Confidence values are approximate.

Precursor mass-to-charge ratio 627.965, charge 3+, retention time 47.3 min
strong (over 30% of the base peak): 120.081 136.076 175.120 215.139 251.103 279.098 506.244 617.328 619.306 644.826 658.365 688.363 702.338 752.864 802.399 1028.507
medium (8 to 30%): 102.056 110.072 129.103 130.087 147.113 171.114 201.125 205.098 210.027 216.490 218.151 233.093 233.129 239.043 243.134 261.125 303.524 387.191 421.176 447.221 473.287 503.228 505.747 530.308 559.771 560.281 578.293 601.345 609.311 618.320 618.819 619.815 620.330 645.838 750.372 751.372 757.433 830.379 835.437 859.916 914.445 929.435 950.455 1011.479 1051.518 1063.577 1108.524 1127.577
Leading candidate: YDVTDAVLGAGC[+57.0215]DDVRR
Confidence in the match: 0.99
PTMs: carbamidomethylation on C12; Theoretical neutral mass: 1880.8687 Da; Matched intensity: 36%; Backbone bonds with an ion: 9 of 16; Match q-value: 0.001; Measured neutral mass: 1880.873 Da
Peak assignments:
Imm-Y	136.076
y1	175.120
a2	251.103
b2	279.098
int VTDA	387.191
y9(2+)	503.228
y10(2+)	559.771
y11(2+)	609.311
y12(2+)	644.826
y13(2+)	702.338
y14(2+)	752.864
y15(2+)	802.399
y16(2+)	859.916

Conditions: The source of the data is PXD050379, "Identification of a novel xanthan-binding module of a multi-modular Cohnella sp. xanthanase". Species sampled: Cohnella sp. The sample: strain: 56 VKM B-36720; genome: JAZDQE000000000; material: culture supernatant (secretome); extract: in-gel tryptic digest. Peptides were produced with trypsin as the protease. Mass spectrometer: Q Exactive HF. Fragmentation method: HCD.